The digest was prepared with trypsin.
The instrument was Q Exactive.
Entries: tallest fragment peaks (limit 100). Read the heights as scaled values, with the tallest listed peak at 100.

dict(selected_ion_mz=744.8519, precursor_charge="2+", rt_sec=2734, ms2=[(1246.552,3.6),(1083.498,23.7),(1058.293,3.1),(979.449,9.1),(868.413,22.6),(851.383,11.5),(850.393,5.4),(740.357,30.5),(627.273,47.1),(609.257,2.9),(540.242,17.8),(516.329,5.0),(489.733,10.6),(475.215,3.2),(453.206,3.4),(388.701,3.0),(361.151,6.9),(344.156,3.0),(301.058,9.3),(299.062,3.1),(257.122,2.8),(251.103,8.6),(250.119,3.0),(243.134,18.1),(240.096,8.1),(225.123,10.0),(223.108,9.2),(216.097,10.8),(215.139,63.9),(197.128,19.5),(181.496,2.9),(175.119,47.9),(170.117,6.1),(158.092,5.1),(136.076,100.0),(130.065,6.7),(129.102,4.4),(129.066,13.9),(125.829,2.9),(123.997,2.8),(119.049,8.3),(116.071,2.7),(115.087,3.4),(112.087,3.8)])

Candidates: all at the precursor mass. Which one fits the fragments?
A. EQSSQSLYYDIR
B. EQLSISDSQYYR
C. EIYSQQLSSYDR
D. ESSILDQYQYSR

Final answer: C, EIYSQQLSSYDR. For the b and y ions, the match counts are 1 for A, 1 for B, 8 for C and 1 for D.

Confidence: very strong
Ions assigned:
| m/z | ion |
|---|---|
| 112.087 | imm R-NH3 |
| 136.076 | imm Y |
| 158.092 | y1-NH3 |
| 175.119 | y1 |
| 215.139 | a2 |
| 216.097 | int. SQ |
| 223.108 | int. YS-CO |
| 225.123 | b2-H2O |
| 243.134 | b2 |
| 251.103 | int. YS |
| 257.122 | int. QQ |
| 344.156 | int. SQQ |
| 453.206 | y3 |
| 475.215 | b4-H2O |
| 489.733 | y8-H2O 2+ |
| 540.242 | y4 |
| 609.257 | y5-H2O |
| 627.273 | y5 |
| 740.357 | y6 |
| 851.383 | y7-NH3 |
| 868.413 | y7 |
| 979.449 | y8-NH3 |
| 1083.498 | y9 |